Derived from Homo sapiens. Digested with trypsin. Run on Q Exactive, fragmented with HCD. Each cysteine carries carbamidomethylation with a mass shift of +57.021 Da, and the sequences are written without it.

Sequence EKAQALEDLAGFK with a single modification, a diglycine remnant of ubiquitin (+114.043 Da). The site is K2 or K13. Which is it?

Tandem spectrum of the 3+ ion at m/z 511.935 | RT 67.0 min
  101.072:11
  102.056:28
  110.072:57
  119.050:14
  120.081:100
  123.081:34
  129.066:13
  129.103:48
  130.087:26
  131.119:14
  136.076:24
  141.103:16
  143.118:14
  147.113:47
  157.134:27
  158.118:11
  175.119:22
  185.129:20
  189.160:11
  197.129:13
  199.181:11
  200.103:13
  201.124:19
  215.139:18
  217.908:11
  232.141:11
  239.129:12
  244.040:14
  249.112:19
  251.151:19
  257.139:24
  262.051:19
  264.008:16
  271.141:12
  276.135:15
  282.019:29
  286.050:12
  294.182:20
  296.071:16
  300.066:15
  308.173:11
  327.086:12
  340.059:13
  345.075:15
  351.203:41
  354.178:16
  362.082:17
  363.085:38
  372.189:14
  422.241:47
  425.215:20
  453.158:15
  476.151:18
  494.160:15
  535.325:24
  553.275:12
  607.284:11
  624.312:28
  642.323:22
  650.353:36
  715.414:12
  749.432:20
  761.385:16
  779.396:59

K2 is the site: EK(+114.04)AQALEDLAGFK. Judged by y1 at 147.113, y4 at 422.241 and y7 at 779.396, the fit is to K2 and not to K13.

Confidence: 99%
Labelled peaks:
147.113  y1
294.182  y2
351.203  y3
422.241  y4
535.325  y5
650.353  y6
779.396  y7
372.189  b2
642.323  b5
129.103  y1-18
130.087  y1-17
761.385  y7-18
354.178  b2-18
425.215  b3-18
553.275  b4-18
624.312  b5-18
102.056  a1
271.141  internal AQA
276.135  internal AGF
101.072  imm. Q
120.081  imm. F